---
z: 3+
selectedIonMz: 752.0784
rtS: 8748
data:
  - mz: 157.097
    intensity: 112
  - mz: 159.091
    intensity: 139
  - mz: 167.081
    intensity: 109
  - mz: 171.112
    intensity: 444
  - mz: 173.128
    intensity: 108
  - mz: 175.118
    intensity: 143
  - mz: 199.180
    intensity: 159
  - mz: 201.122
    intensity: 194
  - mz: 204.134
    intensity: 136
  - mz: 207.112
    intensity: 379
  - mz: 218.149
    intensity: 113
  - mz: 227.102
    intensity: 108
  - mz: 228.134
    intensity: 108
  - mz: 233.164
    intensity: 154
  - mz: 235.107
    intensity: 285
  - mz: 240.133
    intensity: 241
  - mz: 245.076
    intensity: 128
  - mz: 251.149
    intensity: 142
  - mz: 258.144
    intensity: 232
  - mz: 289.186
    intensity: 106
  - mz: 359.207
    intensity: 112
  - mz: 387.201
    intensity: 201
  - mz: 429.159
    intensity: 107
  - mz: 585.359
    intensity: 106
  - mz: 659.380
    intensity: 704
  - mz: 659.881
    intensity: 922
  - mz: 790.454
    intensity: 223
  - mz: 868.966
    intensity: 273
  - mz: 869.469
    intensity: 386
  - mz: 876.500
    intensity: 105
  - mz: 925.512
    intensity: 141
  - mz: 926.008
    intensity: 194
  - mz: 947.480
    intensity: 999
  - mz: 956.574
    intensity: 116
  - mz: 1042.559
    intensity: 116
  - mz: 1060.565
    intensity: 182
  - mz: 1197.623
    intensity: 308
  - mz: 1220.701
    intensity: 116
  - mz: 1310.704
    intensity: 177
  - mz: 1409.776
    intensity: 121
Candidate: AVSFIGNGVVIHLPGLFDEAAK [very high]
Modifications: none | Elemental formula: C105H164N26O29 | Precursor error: -1.1 ppm | Explained intensity: 60% | Residues whose order the peaks leave open: A1-V2, G6-V9, P14-E19, A21-K22
Annotation:
157.097: int GV
171.112: b2
201.122: y2-NH3
207.112: int SF-CO
218.149: y2
235.107: int SF
240.133: b3-H2O
245.076: int DE
251.149: int IH
258.144: b3
289.186: y3
387.201: b4-H2O
868.966: y17++
869.469: y17++ M+1
925.512: y18++
926.008: y18++ M+1
947.480: y9
1042.559: y20++
1060.565: y10
1197.623: y11
1310.704: y12
1409.776: y13

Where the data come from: The sample material stems from Sparus aurata. Conditions of this sample: material: skin mucus; treatment: hypoxia. For digestion, trypsin was used. The measurements were made on Q Exactive.